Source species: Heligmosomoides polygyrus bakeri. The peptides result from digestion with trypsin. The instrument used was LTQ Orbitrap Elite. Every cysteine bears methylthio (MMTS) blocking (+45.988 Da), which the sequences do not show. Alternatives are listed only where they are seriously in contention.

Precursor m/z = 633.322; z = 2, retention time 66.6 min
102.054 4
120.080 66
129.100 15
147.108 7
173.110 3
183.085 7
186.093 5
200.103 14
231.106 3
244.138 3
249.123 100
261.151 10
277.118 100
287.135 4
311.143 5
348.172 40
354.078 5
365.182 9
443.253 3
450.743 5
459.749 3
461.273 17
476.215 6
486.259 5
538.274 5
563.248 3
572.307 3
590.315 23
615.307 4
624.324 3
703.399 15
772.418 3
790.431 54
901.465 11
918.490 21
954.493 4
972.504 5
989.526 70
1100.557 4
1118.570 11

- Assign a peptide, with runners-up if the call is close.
  FEAQSIELSNK, 0.99

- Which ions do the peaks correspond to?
  102.05,immonium E
120.08,immonium F
200.10,AQ internal
249.12,a2
277.12,b2
287.14,AQS internal
443.25,SIEL internal
450.74,y8-H2O²⁺
459.75,y8²⁺
461.27,y4
476.22,b4
486.26,y9-H2O²⁺
563.25,b5
572.31,y5-H2O
590.32,y5
703.40,y6
772.42,y7-H2O
790.43,y7
901.47,y8-NH3
918.49,y8
972.50,y9-NH3
989.53,y9
1100.56,y10-H2O
1118.57,y10

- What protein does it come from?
  Paramyosin (HPBE_LOCUS8802, A0A183FMY6), residues 182 to 192.